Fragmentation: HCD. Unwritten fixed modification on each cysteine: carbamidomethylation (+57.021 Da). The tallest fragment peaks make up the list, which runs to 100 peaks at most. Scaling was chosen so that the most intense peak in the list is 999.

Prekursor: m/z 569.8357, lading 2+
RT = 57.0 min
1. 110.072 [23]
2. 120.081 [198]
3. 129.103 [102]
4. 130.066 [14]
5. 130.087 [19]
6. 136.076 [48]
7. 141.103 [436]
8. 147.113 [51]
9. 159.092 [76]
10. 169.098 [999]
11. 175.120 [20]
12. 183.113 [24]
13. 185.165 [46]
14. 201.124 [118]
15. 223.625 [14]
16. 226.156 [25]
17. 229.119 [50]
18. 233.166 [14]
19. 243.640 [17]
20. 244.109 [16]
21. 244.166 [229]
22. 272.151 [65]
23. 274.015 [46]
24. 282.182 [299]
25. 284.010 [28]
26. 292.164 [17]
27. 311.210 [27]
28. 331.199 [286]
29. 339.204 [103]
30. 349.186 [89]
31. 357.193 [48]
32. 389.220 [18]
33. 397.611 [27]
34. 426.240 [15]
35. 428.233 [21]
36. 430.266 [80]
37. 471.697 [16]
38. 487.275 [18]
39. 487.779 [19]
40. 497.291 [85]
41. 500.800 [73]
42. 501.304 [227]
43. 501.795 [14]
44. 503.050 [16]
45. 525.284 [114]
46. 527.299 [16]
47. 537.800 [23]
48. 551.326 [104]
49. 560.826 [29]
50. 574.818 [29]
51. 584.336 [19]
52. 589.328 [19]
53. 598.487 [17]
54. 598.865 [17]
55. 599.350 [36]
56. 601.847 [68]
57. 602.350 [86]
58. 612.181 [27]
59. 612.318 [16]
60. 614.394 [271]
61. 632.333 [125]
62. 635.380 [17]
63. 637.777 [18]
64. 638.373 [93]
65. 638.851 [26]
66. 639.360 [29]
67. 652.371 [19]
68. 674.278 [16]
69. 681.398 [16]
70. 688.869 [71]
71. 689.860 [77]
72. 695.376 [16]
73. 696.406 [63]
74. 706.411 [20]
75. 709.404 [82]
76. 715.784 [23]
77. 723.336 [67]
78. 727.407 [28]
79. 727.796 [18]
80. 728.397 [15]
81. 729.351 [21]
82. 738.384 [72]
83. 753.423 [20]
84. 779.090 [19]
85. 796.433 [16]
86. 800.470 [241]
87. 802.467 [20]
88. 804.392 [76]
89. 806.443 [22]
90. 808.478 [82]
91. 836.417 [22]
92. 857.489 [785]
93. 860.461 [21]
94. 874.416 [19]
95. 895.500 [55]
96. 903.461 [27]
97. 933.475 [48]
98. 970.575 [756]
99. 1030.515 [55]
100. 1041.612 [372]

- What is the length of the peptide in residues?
  Its length is 11 residues.

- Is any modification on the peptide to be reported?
  None to report.

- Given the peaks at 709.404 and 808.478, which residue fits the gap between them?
  For a gap of 99.074, the match is valine (V), with residue mass 99.068.

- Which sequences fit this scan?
  1) PALGWIAVSPK - 0.99

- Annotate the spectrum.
  129.103 y1-H2O, 130.087 y1-NH3, 141.103 a2, 147.113 y1, 159.092 imm. W, 169.098 b2, 226.156 y2-H2O, 244.109 int GW, 244.166 y2, 282.182 b3, 311.210 a4, 331.199 y3, 339.204 b4, 357.193 int LGW, 428.233 int ALGW, 430.266 y4, 497.291 a5, 501.304 y5, 525.284 b5, 560.826 precursor-H2O++, 614.394 y6, 638.373 b6, 709.404 b7, 800.470 y7, 808.478 b8, 857.489 y8, 895.500 b9, 970.575 y9, 1041.612 y10

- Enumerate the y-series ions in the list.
  y1, y2, y3, y4, y5, y6, y7, y8, y9 and y10.

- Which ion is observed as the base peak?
  Identity of m/z 169.098: b2 - the first 2 residues (PA), charge 1+.